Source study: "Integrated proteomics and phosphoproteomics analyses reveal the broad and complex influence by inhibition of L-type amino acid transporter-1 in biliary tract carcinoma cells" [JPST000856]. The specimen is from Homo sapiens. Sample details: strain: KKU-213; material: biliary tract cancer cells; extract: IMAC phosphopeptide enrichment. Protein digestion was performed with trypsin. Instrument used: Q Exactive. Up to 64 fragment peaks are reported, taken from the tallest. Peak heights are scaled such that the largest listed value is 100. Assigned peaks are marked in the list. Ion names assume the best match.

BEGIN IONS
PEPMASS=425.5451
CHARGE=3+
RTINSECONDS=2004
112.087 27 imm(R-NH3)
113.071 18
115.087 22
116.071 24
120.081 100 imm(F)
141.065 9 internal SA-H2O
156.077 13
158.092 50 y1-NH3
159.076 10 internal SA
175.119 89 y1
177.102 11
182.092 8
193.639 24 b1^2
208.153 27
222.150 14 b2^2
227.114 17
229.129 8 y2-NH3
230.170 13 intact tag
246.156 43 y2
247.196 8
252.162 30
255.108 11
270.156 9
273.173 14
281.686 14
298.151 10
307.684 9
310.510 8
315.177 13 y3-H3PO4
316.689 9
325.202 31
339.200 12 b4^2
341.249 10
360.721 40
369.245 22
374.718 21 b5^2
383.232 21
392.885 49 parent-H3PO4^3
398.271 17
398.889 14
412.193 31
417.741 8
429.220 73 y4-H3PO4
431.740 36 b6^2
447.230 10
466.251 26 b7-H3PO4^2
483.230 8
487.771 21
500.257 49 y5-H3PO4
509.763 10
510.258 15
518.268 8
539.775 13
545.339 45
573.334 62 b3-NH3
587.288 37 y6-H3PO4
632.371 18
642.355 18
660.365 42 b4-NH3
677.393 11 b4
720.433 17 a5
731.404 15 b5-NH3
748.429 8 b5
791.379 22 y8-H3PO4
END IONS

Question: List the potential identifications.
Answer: [TMT6plex]-RGFSANS[Phospho]AR (confident)

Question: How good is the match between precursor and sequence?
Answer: Computed m/z 425.5450, giving +0.3 ppm error.